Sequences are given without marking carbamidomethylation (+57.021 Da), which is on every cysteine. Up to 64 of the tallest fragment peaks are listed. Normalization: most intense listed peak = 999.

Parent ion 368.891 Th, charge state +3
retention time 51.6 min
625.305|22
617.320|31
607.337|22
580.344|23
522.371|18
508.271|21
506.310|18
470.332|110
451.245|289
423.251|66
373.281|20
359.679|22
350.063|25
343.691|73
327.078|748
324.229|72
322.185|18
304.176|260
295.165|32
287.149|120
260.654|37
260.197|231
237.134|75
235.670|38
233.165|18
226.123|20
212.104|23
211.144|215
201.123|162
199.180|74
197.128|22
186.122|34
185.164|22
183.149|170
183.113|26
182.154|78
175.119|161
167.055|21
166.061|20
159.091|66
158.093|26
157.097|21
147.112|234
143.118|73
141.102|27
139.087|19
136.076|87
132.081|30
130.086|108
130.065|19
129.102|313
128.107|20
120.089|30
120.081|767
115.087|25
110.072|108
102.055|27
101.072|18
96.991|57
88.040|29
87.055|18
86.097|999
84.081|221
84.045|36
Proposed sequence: FRFPSPILK
ID confidence: 99%
Molecular formula: C55H85N13O11
Bonds covered: 6 of 8
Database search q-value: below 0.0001
Protein match: Retinoblastoma-binding protein 5 (RBBP5, Q15291)
Species: Homo sapiens
Neutral mass: 1103.651 Da
Order not shown by the fragments: F1-R2, P4-S5
Peaks accounted for: 147.112 = y1 | 260.197 = y2 | 373.281 = y3 | 470.332 = y4 | 235.670 = y4 2+ | 304.176 = b2 | 451.245 = b3 | 226.123 = b3 2+ | 129.102 = y1-H2O | 130.086 = y1-NH3 | 287.149 = b2-NH3 | 617.320 = b5-H2O | 423.251 = a3 | 183.149 = internal-PI-CO | 211.144 = internal-PI | 324.229 = internal-PIL | 84.081 = K-NH3 immonium | 86.097 = L/I immonium | 120.081 = F immonium

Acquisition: The biological material was derived from Homo sapiens. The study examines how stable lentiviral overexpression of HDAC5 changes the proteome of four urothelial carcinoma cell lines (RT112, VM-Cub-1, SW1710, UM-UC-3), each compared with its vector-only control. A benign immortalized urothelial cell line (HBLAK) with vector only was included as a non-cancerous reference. Experimental condition: strain: UM-UC-3; material: cultured cells; genotype: empty vector control; health: urothelial carcinoma; medium: DMEM GlutaMAX with 10% fetal calf serum. Proteolytic enzyme: trypsin. Peptides were fragmented with HCD and the spectra were recorded on Q Exactive.